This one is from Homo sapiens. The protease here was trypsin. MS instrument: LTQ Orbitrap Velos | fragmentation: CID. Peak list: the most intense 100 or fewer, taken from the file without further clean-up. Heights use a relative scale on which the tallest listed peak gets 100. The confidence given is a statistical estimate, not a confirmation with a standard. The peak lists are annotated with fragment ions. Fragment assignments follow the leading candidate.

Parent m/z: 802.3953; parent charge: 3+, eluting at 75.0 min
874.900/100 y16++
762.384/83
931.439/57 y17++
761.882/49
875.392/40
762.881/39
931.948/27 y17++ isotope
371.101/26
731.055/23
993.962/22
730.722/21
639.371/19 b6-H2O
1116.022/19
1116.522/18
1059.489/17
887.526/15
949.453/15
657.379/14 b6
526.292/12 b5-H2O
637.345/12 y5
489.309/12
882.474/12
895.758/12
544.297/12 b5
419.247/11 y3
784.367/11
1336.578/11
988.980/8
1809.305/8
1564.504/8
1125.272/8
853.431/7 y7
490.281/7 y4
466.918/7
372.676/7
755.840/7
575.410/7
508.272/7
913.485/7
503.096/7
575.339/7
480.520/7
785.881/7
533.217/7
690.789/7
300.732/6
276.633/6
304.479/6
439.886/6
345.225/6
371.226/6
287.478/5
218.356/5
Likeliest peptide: ETVTILPGASFFSSDESFAMIR (prob. 90%)
Monoisotopic mass: 2404.1621 Da; Matched intensity: 32%; Stretches of unproven order: E1-I5, P7-D15, E16-S17, M20-R22